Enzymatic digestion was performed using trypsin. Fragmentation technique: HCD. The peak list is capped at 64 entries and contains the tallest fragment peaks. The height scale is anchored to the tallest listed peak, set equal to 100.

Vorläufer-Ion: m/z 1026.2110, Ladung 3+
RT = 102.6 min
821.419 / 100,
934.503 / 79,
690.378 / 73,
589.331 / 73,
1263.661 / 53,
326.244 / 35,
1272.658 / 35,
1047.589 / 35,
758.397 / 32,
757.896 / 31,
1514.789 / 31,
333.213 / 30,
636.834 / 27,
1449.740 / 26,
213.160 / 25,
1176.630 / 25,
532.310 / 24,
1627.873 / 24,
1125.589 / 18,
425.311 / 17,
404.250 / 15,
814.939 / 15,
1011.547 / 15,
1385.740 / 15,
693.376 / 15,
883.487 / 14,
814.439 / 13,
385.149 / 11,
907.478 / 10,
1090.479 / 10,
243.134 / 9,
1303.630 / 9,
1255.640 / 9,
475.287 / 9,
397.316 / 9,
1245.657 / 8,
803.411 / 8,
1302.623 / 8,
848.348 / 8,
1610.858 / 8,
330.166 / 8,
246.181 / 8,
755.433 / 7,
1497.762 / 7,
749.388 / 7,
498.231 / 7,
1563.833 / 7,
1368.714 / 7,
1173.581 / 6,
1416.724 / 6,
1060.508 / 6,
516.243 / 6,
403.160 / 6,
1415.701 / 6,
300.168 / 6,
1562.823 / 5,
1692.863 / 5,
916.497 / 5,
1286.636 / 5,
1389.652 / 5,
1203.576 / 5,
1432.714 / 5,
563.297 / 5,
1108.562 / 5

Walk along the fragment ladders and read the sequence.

The neutral mass of the precursor (m/z 1026.2110, 3+) is 3075.611 Da.

The y series is read from the C-terminus and starts from water plus a proton (19.018):
y2 246.181: +227.163 = tentatively K + V, order unknown
y3 333.213: +87.032 = S
y4 404.250: +71.037 = A
y5 475.287: +71.037 = A
y6 532.310: +57.023 = G
y7 589.331: +57.021 = G
y8 690.378: +101.047 = T
y9 821.419: +131.041 = M
y10 934.503: +113.084 = L/I
y11 1047.589: +113.086 = L/I
y12 1176.630: +129.041 = E
y13 1263.661: +87.031 = S
y14 1449.740: +186.079 = W
y15 1562.823: +113.083 = L/I
Step from the last y ion to MH+: 1513.80 = unidentified residues

The b ladder begins at 1.007 (a proton) and is read from the N-terminus:
b2 213.160: +212.153 = tentatively L/I + V, order unknown
b3 326.244: +113.084 = L/I
b4 425.311: +99.067 = V
b ion 755.433: +330.122 = unidentified residues
b ion 883.487: +128.054 = Q
b ion 1011.547: +128.060 = Q
b ion 1125.589: +114.042 = N
b ion 1272.658: +147.069 = F
b ion 1385.740: +113.082 = L/I
b ion 1514.789: +129.049 = E
b ion 1627.873: +113.084 = L/I

These steps get as far as <gap 212.153>LV<gap 330.122>QQNFLELWSELLMTGGAAS<gap 227.163>, leaving the gaps open. L is written for L/I.

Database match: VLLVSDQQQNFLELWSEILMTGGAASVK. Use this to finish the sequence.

The gap of 212.153 is VL, calculated 212.152.
The gap of 330.122 is SDQ, calculated 330.118.
The gap of 227.163 is VK, calculated 227.163.
Total: 3075.595 Da calculated, 3075.611 Da from the precursor.

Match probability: 0.99
Peaks accounted for: 821.42 y9; 934.50 y10; 690.38 y8; 589.33 y7; 1263.66 y13; 326.24 b3; 1272.66 b11; 1047.59 y11; 1514.79 b13; 333.21 y3; 1449.74 y14; 213.16 b2; 1176.63 y12; 532.31 y6; 1627.87 b14; 1125.59 b10; 425.31 b4; 404.25 y4; 1011.55 b9; 1385.74 b12; 883.49 b8; 385.15 WSE-H2O internal; 243.13 LE internal; 1255.64 b11-NH3; 475.29 y5; 397.32 a4; 1245.66 y13-H2O; 803.41 y9-H2O; 330.17 SEI internal; 246.18 y2; 755.43 b7; 1497.76 b13-NH3; 1563.83 y15 isotope; 1368.71 b12-NH3; 516.24 ELWS internal; 403.16 WSE internal; 300.17 LW internal; 1562.82 y15; 916.50 y10-H2O; 1108.56 b10-NH3